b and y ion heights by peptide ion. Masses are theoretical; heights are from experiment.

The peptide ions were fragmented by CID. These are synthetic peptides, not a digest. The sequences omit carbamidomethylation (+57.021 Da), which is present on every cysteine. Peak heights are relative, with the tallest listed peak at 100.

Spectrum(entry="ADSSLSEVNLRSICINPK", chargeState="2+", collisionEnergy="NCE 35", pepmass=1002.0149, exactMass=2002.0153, productMz=np.array([358.208, 361.135, 471.293, 474.219, 561.251, 630.315, 631.323, 657.372, 686.857, 690.294, 721.893, 744.407, 765.409, 766.872, 789.362, 821.951, 823.414, 831.439, 865.467, 880.436, 903.405, 966.496, 987.540, 1016.490, 1100.625, 1172.591, 1214.667, 1259.623, 1313.736, 1372.707, 1442.778, 1529.810, 1532.737, 1645.821, 1729.927, 1759.864, 1816.959, 1856.917]), RelativeIntensity=np.array([12.6, 2.3, 6.3, 2.8, 1.7, 4.1, 20.1, 9.7, 2.2, 4.8, 6.6, 19.3, 19.2, 5.9, 6.8, 6.5, 7.3, 18.1, 10.1, 11.1, 6.4, 25.7, 29.9, 4.3, 12.0, 20.2, 30.9, 13.4, 25.4, 35.3, 9.7, 14.6, 16.3, 50.6, 1.1, 100.0, 0.8, 1.4]), ion=["y3", "b4", "y4", "b5", "b6", "b12^2+", "y5", "y11^2+", "b13^2+", "b7", "y12^2+", "y6", "y13^2+", "b14^2+", "b8", "y14^2+", "b15^2+", "y7", "y15^2+", "b16^2+", "b9", "y17^2+", "y8", "b10", "y9", "b11", "y10", "b12", "y11", "b13", "y12", "y13", "b14", "b15", "y15", "b16", "y16", "b17"])

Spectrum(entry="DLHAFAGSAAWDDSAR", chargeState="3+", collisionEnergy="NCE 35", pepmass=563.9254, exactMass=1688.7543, productMz=np.array([175.119, 219.111, 229.118, 246.156, 282.125, 328.164, 333.188, 375.164, 400.190, 410.683, 435.709, 437.214, 446.201, 448.215, 471.227, 518.228, 563.242, 584.283, 621.781, 627.281, 655.320, 662.799, 679.294, 712.341, 722.810, 731.329, 749.321, 758.329, 787.871, 799.373, 820.358, 870.410, 891.396, 941.448, 978.428, 1127.527]), RelativeIntensity=np.array([10.1, 0.5, 1.1, 3.3, 0.4, 2.7, 29.8, 53.0, 3.5, 22.8, 42.9, 1.7, 7.1, 46.4, 85.9, 2.1, 0.5, 1.2, 37.9, 1.4, 14.8, 1.1, 5.8, 1.9, 25.3, 11.4, 100.0, 22.2, 0.6, 4.9, 25.6, 15.8, 2.4, 40.0, 0.3, 0.2]), ion=["y1", "b4^2+", "b2", "y2", "y5^2+", "b6^2+", "y3", "y6^2+", "b8^2+", "y7^2+", "b9^2+", "b4", "y8^2+", "y4", "b10^2+", "y10^2+", "y5", "b5", "b12^2+", "y12^2+", "b6", "y13^2+", "b13^2+", "b7", "b14^2+", "y14^2+", "y6", "b15^2+", "y15^2+", "b8", "y7", "b9", "y8", "b10", "y9", "b11"])

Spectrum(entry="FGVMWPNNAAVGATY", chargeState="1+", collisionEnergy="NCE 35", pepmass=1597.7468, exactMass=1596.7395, productMz=np.array([510.256, 581.293, 621.285, 652.330, 718.338, 766.373, 832.381, 880.416, 946.424, 977.469, 1017.461, 1088.498, 1163.548, 1187.567, 1244.588, 1294.589, 1315.625, 1393.657, 1416.673, 1450.678]), RelativeIntensity=np.array([0.9, 1.4, 3.5, 0.7, 2.4, 1.1, 3.8, 0.5, 4.5, 100.0, 16.9, 22.5, 44.4, 74.4, 11.4, 10.8, 41.7, 1.8, 33.2, 0.8]), ion=["y5", "y6", "b5", "y7", "b6", "y8", "b7", "y9", "b8", "y10", "b9", "b10", "y11", "b11", "b12", "y12", "b13", "y13", "b14", "y14"])

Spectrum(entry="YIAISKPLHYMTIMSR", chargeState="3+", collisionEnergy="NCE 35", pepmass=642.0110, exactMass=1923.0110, productMz=np.array([197.099, 262.151, 277.155, 304.165, 348.192, 369.685, 387.231, 393.191, 443.773, 451.217, 461.276, 506.276, 512.303, 519.747, 548.308, 576.289, 593.835, 607.323, 624.815, 659.355, 676.403, 688.862, 709.879, 732.379, 738.364, 766.421, 773.456, 788.921, 824.439, 831.941, 875.457, 880.981, 886.540, 901.427, 1023.599, 1038.486, 1151.570, 1186.662, 1248.623, 1317.702, 1376.718]), RelativeIntensity=np.array([0.1, 0.3, 10.2, 0.1, 9.2, 0.1, 0.1, 2.2, 0.2, 0.4, 2.5, 2.9, 6.2, 4.7, 2.8, 1.0, 8.2, 8.5, 10.9, 1.8, 1.2, 11.8, 1.4, 40.1, 9.9, 1.1, 0.3, 22.5, 100.0, 0.9, 0.2, 2.9, 1.1, 10.5, 1.8, 1.0, 0.3, 0.1, 5.2, 0.1, 0.1]), ion=["y3^2+", "y2", "b2", "y5^2+", "b3", "y6^2+", "b7^2+", "y3", "b8^2+", "y7^2+", "b4", "y4", "b9^2+", "y8^2+", "b5", "y9^2+", "b10^2+", "y5", "y10^2+", "b11^2+", "b6", "y11^2+", "b12^2+", "y12^2+", "y6", "b13^2+", "b7", "y13^2+", "y14^2+", "b14^2+", "b15^2+", "y15^2+", "b8", "y7", "b9", "y8", "y9", "b10", "y10", "b11", "y11"])

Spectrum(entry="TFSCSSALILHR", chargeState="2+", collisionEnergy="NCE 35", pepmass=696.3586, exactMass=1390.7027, productMz=np.array([249.123, 312.178, 336.155, 361.737, 405.253, 425.262, 448.769, 496.186, 528.785, 538.346, 572.301, 583.218, 645.835, 651.430, 670.250, 722.467, 741.287, 809.499, 854.371, 896.531, 967.455, 1056.562, 1080.539, 1143.594, 1217.598, 1290.662]), RelativeIntensity=np.array([6.7, 23.5, 4.1, 1.9, 1.6, 62.4, 2.9, 3.5, 13.4, 39.7, 100.0, 3.1, 12.4, 28.1, 17.6, 21.4, 4.9, 32.5, 8.4, 37.0, 8.6, 14.3, 5.3, 38.9, 17.2, 0.3]), ion=["b2", "y2", "b3", "y6^2+", "y7^2+", "y3", "y8^2+", "b4", "y9^2+", "y4", "y10^2+", "b5", "y11^2+", "y5", "b6", "y6", "b7", "y7", "b8", "y8", "b9", "y9", "b10", "y10", "b11", "y11"])

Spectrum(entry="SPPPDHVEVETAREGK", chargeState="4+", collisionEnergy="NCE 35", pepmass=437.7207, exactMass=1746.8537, productMz=np.array([147.113, 167.092, 185.092, 204.134, 245.143, 264.140, 280.661, 282.145, 316.145, 331.185, 333.177, 340.177, 365.680, 373.200, 379.198, 418.886, 430.201, 445.241, 457.228, 472.569, 479.735, 489.579, 494.225, 509.762, 515.583, 521.930, 534.590, 544.256, 554.281, 559.296, 560.315, 594.780, 627.826, 630.299, 631.283, 661.363, 685.339, 733.865, 790.405, 859.394, 889.474, 1018.516]), RelativeIntensity=np.array([0.1, 0.2, 4.4, 1.1, 0.1, 0.8, 0.1, 0.3, 0.4, 0.3, 0.1, 0.1, 0.3, 0.7, 0.1, 1.5, 0.3, 0.5, 0.1, 0.1, 0.3, 5.8, 0.2, 1.7, 2.9, 100.0, 0.2, 0.3, 1.6, 0.8, 0.2, 0.1, 0.3, 0.1, 0.2, 0.4, 0.2, 0.6, 0.1, 0.1, 0.1, 0.1]), ion=["y1", "y3^2+", "b2", "y2", "y4^2+", "y7^3+", "y5^2+", "b3", "b6^2+", "y6^2+", "y3", "y9^3+", "b7^2+", "y10^3+", "b4", "y11^3+", "b8^2+", "y8^2+", "y12^3+", "b13^3+", "b9^2+", "y13^3+", "b5", "y9^2+", "b14^3+", "y14^3+", "b15^3+", "b10^2+", "y15^3+", "y10^2+", "y5", "b11^2+", "y11^2+", "b12^2+", "b6", "y6", "y12^2+", "y13^2+", "y7", "b8", "y8", "y9"])

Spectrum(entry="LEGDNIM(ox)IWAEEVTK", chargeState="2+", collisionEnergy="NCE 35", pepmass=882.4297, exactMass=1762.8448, productMz=np.array([248.160, 300.155, 347.229, 415.182, 476.271, 488.261, 529.225, 605.314, 618.321, 642.309, 675.342, 676.351, 732.856, 761.366, 789.345, 825.888, 862.430, 902.429, 975.515, 1088.508, 1122.550, 1159.545, 1235.634, 1288.588, 1349.677, 1417.630, 1464.704, 1516.699, 1521.725, 1617.746, 1650.768]), RelativeIntensity=np.array([0.7, 0.9, 6.5, 6.5, 14.2, 1.1, 5.8, 19.0, 0.8, 14.6, 2.6, 55.9, 0.7, 12.6, 12.4, 6.3, 100.0, 13.2, 46.7, 14.7, 90.1, 9.2, 17.9, 6.8, 15.9, 4.5, 3.2, 7.2, 14.8, 1.9, 0.3]), ion=["y2", "b3", "y3", "b4", "y4", "y8^2+", "b5", "y5", "y10^2+", "b6", "y11^2+", "y6", "y12^2+", "y13^2+", "b7", "y14^2+", "y7", "b8", "y8", "b9", "y9", "b10", "y10", "b11", "y11", "b12", "y12", "b13", "y13", "b14", "y14"])

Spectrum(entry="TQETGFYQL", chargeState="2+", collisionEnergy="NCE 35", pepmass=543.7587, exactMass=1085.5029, productMz=np.array([230.114, 260.160, 359.156, 423.224, 460.204, 517.225, 570.292, 627.314, 664.294, 728.361, 827.357, 857.404, 955.416]), RelativeIntensity=np.array([2.1, 48.0, 27.5, 100.0, 5.6, 7.7, 6.3, 6.9, 94.8, 14.1, 17.8, 0.7, 26.4]), ion=["b2", "y2", "b3", "y3", "b4", "b5", "y4", "y5", "b6", "y6", "b7", "y7", "b8"])

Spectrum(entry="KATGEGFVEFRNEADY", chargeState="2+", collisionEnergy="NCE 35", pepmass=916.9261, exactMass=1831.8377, productMz=np.array([297.108, 301.187, 358.208, 368.145, 460.230, 487.251, 497.188, 522.225, 544.273, 611.231, 611.814, 645.293, 691.341, 733.357, 738.326, 766.836, 767.332, 768.876, 790.409, 817.360, 826.389, 919.452, 1043.443, 1066.520, 1142.511, 1222.621, 1289.580, 1336.664, 1346.601, 1465.707, 1475.644, 1532.665, 1536.744, 1633.713, 1651.771, 1704.750]), RelativeIntensity=np.array([0.7, 1.1, 0.9, 1.0, 2.3, 6.3, 0.6, 0.6, 2.6, 0.9, 1.5, 1.1, 7.9, 35.8, 1.9, 1.2, 10.6, 16.6, 12.4, 27.3, 100.0, 2.0, 27.4, 4.2, 18.2, 4.3, 6.5, 1.0, 25.7, 0.8, 3.5, 7.7, 0.7, 10.1, 0.1, 6.6]), ion=["y2", "b3", "b4", "y3", "b9^2+", "b5", "y4", "y8^2+", "b6", "y5", "b11^2+", "y10^2+", "b7", "b13^2+", "y12^2+", "y13^2+", "y6", "b14^2+", "b8", "y14^2+", "b15^2+", "b9", "y8", "b10", "y9", "b11", "y10", "b12", "y11", "b13", "y12", "y13", "b14", "y14", "b15", "y15"])

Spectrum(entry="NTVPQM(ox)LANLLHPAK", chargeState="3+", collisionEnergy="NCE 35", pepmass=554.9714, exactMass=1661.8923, productMz=np.array([216.098, 218.150, 283.176, 315.166, 315.203, 339.719, 396.740, 412.219, 432.259, 452.262, 488.801, 565.346, 674.856, 674.874, 678.430, 687.313, 723.382, 724.408, 758.901, 774.932, 792.473, 800.397, 863.510, 871.434, 976.594, 1098.561, 1123.629]), RelativeIntensity=np.array([10.6, 0.8, 0.7, 14.1, 14.1, 0.9, 1.0, 0.7, 1.5, 4.6, 1.4, 3.9, 100.0, 100.0, 2.0, 0.8, 0.9, 82.5, 2.5, 5.5, 7.2, 0.5, 1.5, 0.2, 0.3, 0.3, 0.3]), ion=["b2", "y2", "y5^2+", "b3", "y3", "y6^2+", "y7^2+", "b4", "y8^2+", "y4", "y9^2+", "y5", "b12^2+", "y12^2+", "y6", "b6", "b13^2+", "y13^2+", "b14^2+", "y14^2+", "y7", "b7", "y8", "b8", "y9", "b10", "y10"])

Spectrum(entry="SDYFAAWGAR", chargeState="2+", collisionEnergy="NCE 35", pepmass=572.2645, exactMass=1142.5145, productMz=np.array([175.119, 203.066, 246.156, 280.651, 303.178, 316.169, 366.130, 389.703, 471.235, 489.257, 513.198, 528.749, 560.294, 584.235, 631.331, 655.272, 778.399, 841.352, 898.373, 941.463, 969.410, 1056.490]), RelativeIntensity=np.array([8.2, 6.5, 10.7, 0.8, 52.1, 1.1, 31.7, 2.8, 57.4, 79.4, 32.7, 6.0, 100.0, 27.8, 98.3, 51.1, 63.1, 54.1, 13.2, 28.3, 15.3, 0.3]), ion=["y1", "b2", "y2", "y5^2+", "y3", "y6^2+", "b3", "y7^2+", "y8^2+", "y4", "b4", "y9^2+", "y5", "b5", "y6", "b6", "y7", "b7", "b8", "y8", "b9", "y9"])